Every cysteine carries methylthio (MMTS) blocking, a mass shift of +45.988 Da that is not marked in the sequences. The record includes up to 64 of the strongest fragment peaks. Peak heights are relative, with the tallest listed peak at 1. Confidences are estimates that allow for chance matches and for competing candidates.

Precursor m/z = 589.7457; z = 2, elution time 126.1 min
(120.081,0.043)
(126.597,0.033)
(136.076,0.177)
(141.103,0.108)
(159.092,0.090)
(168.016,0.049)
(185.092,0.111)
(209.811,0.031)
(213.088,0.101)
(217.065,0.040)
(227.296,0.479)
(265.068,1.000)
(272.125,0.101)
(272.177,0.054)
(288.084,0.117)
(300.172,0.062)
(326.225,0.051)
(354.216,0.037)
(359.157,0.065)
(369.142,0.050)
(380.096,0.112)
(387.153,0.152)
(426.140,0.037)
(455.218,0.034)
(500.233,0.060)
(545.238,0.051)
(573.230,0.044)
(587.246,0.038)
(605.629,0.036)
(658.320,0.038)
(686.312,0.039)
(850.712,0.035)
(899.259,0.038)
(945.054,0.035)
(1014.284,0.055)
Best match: LWDDGVIDPC (99%)
Elemental formula: C51H75N11O17S2
Calculated monoisotopic mass: 1177.4784 Da
Error: -1.3 ppm
Explained intensity: 57%
Backbone bonds with an ion: 6 of 9
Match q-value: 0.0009
Neutral mass: 1177.477 Da
Specificity: one end was not made by the enzyme
Order not shown by the fragments: L1-W2, D3-G5
Assigned peaks:
(120.081,0.043) = ?
(126.597,0.033) = ?
(136.076,0.177) = ?
(141.103,0.108) = ?
(159.092,0.090) = imm(W)
(168.016,0.049) = y1
(185.092,0.111) = DP-CO internal
(209.811,0.031) = ?
(213.088,0.101) = DP internal
(217.065,0.040) = ?
(227.296,0.479) = ?
(265.068,1.000) = y2
(272.125,0.101) = DGV internal
(272.177,0.054) = a2
(288.084,0.117) = DDG internal
(300.172,0.062) = b2
(326.225,0.051) = ?
(354.216,0.037) = ?
(359.157,0.065) = ?
(369.142,0.050) = ?
(380.096,0.112) = y3
(387.153,0.152) = DDGV internal
(426.140,0.037) = ?
(455.218,0.034) = ?
(500.233,0.060) = ?
(545.238,0.051) = ?
(573.230,0.044) = ?
(587.246,0.038) = b5
(605.629,0.036) = ?
(658.320,0.038) = a6
(686.312,0.039) = b6
(850.712,0.035) = ?
(899.259,0.038) = ?
(945.054,0.035) = ?
(1014.284,0.055) = ?

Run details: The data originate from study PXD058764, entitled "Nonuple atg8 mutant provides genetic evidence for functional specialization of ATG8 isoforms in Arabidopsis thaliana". Taxonomy: Arabidopsis thaliana. Experimental condition: strain: Col-0; material: seedlings, 7-day-old; extract: streptavidin pull-down of biotinylated proteins, on-bead trypsin digest. The protein sample was treated with trypsin for digestion. Measured on Orbitrap Exploris 480 (HCD).